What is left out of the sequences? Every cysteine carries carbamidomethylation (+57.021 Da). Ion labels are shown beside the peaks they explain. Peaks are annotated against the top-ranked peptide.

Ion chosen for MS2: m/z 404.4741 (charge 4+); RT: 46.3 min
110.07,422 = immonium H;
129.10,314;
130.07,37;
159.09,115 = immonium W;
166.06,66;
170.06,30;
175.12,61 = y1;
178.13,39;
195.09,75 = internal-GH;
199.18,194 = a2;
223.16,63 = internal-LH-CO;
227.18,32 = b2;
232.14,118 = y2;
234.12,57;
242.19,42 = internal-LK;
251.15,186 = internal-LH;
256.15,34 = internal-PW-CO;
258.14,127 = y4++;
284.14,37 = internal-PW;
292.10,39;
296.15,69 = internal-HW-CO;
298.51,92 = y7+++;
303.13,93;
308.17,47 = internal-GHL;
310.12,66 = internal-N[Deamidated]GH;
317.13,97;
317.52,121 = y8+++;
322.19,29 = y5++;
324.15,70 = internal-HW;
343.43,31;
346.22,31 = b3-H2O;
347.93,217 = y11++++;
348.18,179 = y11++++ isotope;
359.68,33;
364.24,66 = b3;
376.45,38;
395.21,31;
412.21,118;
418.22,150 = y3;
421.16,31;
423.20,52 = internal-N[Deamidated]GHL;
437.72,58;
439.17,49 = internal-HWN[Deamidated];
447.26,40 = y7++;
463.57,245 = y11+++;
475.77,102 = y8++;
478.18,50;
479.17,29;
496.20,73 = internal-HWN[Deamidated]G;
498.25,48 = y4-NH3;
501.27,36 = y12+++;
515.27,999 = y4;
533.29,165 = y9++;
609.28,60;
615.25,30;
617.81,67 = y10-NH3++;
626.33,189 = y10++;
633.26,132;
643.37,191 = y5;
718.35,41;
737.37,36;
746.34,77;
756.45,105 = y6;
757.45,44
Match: LLHWN[Deamidated]GHLKPWGR
Est. probability: 0.99
Competing matches: none found
Modifications: deamidation on N5 | Formula: C77H111N23O16 | Share of listed intensity explained: 76% | Bonds covered: 12 of 12 | Protein: Glycosyltransferase 8 domain-containing protein 1 (GLT8D1, Q68CQ7) | Order not shown by the fragments: none

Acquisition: Taxon: Homo sapiens. Enzyme used for proteolysis: trypsin. Peptide fragmentation: HCD.